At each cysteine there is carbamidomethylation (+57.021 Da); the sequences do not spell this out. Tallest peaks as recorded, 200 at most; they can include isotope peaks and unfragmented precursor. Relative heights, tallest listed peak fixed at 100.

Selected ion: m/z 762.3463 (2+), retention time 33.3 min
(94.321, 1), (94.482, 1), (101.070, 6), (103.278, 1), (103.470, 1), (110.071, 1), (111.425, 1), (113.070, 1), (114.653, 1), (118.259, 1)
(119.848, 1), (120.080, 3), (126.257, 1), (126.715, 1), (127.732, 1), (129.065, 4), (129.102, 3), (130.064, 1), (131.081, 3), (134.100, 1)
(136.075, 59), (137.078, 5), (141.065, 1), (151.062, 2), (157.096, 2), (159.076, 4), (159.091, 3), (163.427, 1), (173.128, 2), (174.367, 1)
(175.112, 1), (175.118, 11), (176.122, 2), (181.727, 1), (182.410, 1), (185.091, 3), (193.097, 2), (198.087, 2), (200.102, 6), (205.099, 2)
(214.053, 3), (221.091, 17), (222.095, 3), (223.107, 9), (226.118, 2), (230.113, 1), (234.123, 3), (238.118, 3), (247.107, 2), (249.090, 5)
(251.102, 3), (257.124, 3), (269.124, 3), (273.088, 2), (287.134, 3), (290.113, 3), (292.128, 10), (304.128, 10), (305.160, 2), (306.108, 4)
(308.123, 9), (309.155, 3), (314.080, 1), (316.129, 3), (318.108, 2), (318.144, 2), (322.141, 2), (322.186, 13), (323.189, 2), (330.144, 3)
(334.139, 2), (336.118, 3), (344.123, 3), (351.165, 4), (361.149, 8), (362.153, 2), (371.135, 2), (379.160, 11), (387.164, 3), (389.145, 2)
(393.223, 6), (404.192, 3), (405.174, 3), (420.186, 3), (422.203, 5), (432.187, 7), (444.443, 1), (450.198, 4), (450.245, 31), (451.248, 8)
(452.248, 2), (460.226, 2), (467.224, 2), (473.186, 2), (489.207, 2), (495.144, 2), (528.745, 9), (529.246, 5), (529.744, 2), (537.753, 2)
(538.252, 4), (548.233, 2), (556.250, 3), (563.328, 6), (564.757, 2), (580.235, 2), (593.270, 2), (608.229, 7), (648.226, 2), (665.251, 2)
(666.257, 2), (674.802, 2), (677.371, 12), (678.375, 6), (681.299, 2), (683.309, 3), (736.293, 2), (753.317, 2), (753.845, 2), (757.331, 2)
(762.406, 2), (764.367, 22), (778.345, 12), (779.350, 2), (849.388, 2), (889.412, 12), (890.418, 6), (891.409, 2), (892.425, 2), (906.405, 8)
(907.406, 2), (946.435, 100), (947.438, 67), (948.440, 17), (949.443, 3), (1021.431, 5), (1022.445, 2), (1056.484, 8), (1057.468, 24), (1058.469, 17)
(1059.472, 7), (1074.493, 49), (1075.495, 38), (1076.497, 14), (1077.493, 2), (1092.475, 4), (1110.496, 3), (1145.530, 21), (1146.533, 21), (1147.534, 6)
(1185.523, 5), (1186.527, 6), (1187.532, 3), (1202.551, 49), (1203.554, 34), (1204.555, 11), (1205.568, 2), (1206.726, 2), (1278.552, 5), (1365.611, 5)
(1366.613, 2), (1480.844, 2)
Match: ASYGAQGN[Ammonia-loss]DNIGAFR, likely, 70% / other, long shot, 30%
Fragment assignments:
* 101.070 = Imm-Q
* 120.080 = Imm-F
* 129.065 = internal-GA
* 131.081 = a2
* 136.075 = Imm-Y
* 137.078 = Imm-Y 13C
* 141.065 = b2-H2O
* 159.076 = b2
* 175.118 = y1
* 176.122 = y1 13C
* 193.097 = internal-YG-CO
* 200.102 = internal-AQ
* 221.091 = internal-YG
* 222.095 = internal-YG 13C
* 223.107 = internal-SY-CO
* 251.102 = internal-SY
* 257.124 = internal-GAQ
* 290.113 = internal-SYG-H2O
* 292.128 = internal-YGA
* 304.128 = b3-H2O
* 305.160 = y2-NH3
* 308.123 = internal-SYG
* 322.141 = b3
* 322.186 = y2
* 323.189 = y2 13C
* 351.165 = a4
* 361.149 = b4-H2O
* 362.153 = b4-H2O 13C
* 379.160 = b4
* 393.223 = y3
* 420.186 = internal-YGAQ
* 422.203 = a5
* 432.187 = b5-H2O
* 450.198 = b5
* 450.245 = y4
* 451.248 = y4 13C
* 452.248 = y4 13C2
* 528.745 = y10-H2O²⁺
* 529.246 = y10-H2O²⁺ 13C
* 529.744 = y10-H2O²⁺ 13C2
* 537.753 = y10²⁺
* 563.328 = y5
* 564.757 = y11-NH3²⁺
* 593.270 = y12-NH3²⁺
* 674.802 = y13-NH3²⁺
* 677.371 = y6
* 678.375 = y6 13C
* 683.309 = y13²⁺
* 889.412 = y8
* 890.418 = y8 13C
* 946.435 = y9
* 947.438 = y9 13C
* 948.440 = y9 13C2
* 949.443 = y9 13C3
* 1056.484 = y10-H2O
* 1057.468 = y10-NH3
* 1058.469 = y10-NH3 13C
* 1059.472 = y10-NH3 13C2
* 1074.493 = y10
* 1075.495 = y10 13C
* 1076.497 = y10 13C2
* 1077.493 = y10 13C3
* 1145.530 = y11
* 1146.533 = y11 13C
* 1147.534 = y11 13C2
* 1185.523 = y12-NH3
* 1186.527 = y12-NH3 13C
* 1187.532 = y12-NH3 13C2
* 1202.551 = y12
* 1203.554 = y12 13C
* 1204.555 = y12 13C2
* 1205.568 = y12 13C3
* 1365.611 = y13
* 1366.613 = y13 13C

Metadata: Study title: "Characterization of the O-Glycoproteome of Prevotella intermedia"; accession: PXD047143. The sample analysed here came from Prevotella intermedia ATCC 25611 = DSM 20706. Sample conditions: strain: ATCC 25611. Cleaved with trypsin. Run on Orbitrap Fusion Lumos.